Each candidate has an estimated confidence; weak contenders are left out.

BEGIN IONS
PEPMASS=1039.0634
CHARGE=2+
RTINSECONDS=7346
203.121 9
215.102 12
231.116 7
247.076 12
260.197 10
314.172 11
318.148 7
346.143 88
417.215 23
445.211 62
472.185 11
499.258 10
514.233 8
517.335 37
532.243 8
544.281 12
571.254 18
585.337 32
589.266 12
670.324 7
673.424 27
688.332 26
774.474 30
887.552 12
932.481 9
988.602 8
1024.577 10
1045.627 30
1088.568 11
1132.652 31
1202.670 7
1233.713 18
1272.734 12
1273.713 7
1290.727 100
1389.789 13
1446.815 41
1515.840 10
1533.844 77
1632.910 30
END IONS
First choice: VDMVVSGVGTSGTITGVGTVLK
Certainty: almost certain
Modified residues: none
Calculated mass: 2076.1137 Da
Precursor mass error: -0.7 ppm
Share of listed intensity explained: 82%
Bond coverage: 16 of 21
Taxon: Bdellovibrio bacteriovorus
Observed mass: 2076.112 Da
Annotation: 260.197 = y2 | 517.335 = y5 | 673.424 = y7 | 774.474 = y8 | 887.552 = y9 | 988.602 = y10 | 1045.627 = y11 | 1132.652 = y12 | 1233.713 = y13 | 1290.727 = y14 | 1389.789 = y15 | 1446.815 = y16 | 1533.844 = y17 | 1632.910 = y18 | 215.102 = b2 | 346.143 = b3 | 445.211 = b4 | 544.281 = b5 | 688.332 = b7 | 1515.840 = y17-H2O | 670.324 = b7-H2O | 318.148 = a3 | 417.215 = a4 | 203.121 = internal MV-CO | 231.116 = internal MV | 247.076 = internal DM

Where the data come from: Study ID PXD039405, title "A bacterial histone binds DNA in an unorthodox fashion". Recorded for this sample: organism: Bdellovibrio bacteriovorus; material: cells; extract: whole cell extract; method: Q Exactive, HCD, 120 min gradient. Digestion protease: trypsin. Tandem mass spectra were obtained by HCD.